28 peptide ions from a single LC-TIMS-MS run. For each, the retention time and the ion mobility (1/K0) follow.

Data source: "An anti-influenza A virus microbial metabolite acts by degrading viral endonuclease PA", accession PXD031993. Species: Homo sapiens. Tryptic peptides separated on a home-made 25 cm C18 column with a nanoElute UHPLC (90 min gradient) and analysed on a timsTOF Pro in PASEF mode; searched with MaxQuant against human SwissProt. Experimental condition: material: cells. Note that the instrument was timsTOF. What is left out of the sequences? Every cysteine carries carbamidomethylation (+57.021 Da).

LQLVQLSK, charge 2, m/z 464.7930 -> 1/K0 0.820, RT 39.5 min
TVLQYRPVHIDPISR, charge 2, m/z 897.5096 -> 1/K0 1.154, RT 39.8 min
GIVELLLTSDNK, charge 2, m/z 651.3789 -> 1/K0 0.983, RT 69.8 min
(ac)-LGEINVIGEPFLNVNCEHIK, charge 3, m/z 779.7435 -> 1/K0 1.064, RT 78.5 min
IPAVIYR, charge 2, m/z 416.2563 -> 1/K0 0.795, RT 39.9 min
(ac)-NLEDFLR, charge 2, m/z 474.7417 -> 1/K0 0.822, RT 25.4 min
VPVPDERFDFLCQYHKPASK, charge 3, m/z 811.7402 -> 1/K0 1.010, RT 45.9 min
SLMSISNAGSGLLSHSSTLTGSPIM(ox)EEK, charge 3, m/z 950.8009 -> 1/K0 1.062, RT 61.7 min
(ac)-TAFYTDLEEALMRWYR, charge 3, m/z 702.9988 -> 1/K0 0.885, RT 58.8 min
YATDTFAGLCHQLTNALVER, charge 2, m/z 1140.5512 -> 1/K0 1.294, RT 72.3 min
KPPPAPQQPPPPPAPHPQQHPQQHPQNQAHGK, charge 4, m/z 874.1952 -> 1/K0 1.055, RT 7.7 min
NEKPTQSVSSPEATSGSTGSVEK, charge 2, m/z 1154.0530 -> 1/K0 1.212, RT 10.5 min
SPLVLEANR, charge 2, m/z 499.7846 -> 1/K0 0.850, RT 28.0 min
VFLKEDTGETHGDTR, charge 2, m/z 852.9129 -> 1/K0 1.082, RT 11.5 min
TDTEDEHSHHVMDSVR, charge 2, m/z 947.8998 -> 1/K0 1.135, RT 7.5 min
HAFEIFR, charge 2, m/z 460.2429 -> 1/K0 0.862, RT 33.8 min
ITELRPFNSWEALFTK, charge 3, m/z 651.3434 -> 1/K0 0.852, RT 77.7 min
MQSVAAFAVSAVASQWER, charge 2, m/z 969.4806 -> 1/K0 1.207, RT 81.0 min
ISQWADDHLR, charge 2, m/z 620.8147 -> 1/K0 0.964, RT 22.2 min
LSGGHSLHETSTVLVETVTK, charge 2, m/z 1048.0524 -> 1/K0 1.279, RT 35.0 min
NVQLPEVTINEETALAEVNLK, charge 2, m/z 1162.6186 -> 1/K0 1.279, RT 77.3 min
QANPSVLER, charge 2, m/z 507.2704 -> 1/K0 0.840, RT 15.4 min
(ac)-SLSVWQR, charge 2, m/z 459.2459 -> 1/K0 0.838, RT 31.9 min
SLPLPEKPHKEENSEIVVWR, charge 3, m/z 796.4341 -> 1/K0 0.999, RT 38.9 min
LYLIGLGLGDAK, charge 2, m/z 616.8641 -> 1/K0 0.984, RT 72.0 min
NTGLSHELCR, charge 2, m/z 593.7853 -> 1/K0 0.945, RT 11.9 min
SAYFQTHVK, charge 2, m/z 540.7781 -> 1/K0 0.897, RT 14.1 min
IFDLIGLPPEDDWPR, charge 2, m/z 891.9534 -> 1/K0 1.119, RT 83.9 min